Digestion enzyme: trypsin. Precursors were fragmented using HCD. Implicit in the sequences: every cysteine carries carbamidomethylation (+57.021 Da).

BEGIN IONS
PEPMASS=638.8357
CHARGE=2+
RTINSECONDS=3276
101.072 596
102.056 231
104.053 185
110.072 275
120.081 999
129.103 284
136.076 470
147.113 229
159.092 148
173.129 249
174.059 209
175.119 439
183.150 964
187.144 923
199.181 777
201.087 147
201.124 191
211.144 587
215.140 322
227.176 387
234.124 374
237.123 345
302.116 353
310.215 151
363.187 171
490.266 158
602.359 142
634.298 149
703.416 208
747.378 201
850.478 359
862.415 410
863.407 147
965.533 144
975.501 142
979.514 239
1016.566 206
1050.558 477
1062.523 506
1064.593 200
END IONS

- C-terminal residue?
  Arginine, symbol R.

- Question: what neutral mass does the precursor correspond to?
  The value is 1275.657 Da, the product of (m/z − 1.00728) and 2.

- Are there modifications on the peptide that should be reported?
  No.

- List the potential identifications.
  TLSLDIECIGR
Probability: 0.99

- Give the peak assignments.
  a2 187.144, y9 1062.523, y1 175.119, y7 862.415, b2 215.140, immonium E 102.056, y6 747.378, y5 634.298, y8 975.501

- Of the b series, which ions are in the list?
  b2.